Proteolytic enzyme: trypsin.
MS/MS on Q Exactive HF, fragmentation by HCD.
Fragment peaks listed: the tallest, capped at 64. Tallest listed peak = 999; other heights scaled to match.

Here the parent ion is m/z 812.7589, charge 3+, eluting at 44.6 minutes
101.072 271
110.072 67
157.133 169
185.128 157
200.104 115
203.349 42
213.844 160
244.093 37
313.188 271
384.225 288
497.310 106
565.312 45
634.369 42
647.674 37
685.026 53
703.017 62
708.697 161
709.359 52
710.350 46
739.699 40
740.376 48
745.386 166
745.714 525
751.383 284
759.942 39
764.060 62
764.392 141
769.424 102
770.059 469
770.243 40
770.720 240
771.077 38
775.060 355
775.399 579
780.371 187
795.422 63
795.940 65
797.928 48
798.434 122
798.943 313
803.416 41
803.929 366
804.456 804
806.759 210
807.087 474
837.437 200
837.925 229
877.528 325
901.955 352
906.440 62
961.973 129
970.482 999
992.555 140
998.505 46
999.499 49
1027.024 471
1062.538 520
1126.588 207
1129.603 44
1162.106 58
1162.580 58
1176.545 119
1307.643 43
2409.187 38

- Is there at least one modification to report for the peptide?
  None to report.

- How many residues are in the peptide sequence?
  20 residues long.

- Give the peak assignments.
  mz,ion
877.528,y7
992.555,y8 +D
1129.603,y9 +H
565.312,y9^2
837.437,y13^2
901.955,y14^2 +E
970.482,y15^2 +H
1027.024,y16^2 +L
1062.538,y17^2 +A
708.697,y17^3
1126.588,y18^2 +Q
751.383,y18^3
1162.106,y19^2 +A
775.060,y19^3
185.128,b2 +LA
313.188,b3 +Q
384.225,b4 +A
497.310,b5 +L
634.369,b6 +H
1307.643,b11
780.371,b13^2 +HD
961.973,y15-NH3^2
1162.580,b10-NH3
998.505,b17-H2O^2
157.133,a2
806.759,precursor-H2O^3
807.087,precursor-NH3^3
200.104,internal AQ
101.072,immonium Q
110.072,immonium H
775.399,y19^3+i

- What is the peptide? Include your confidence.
  LAQALHEMREQHDAQVRLYK (99%)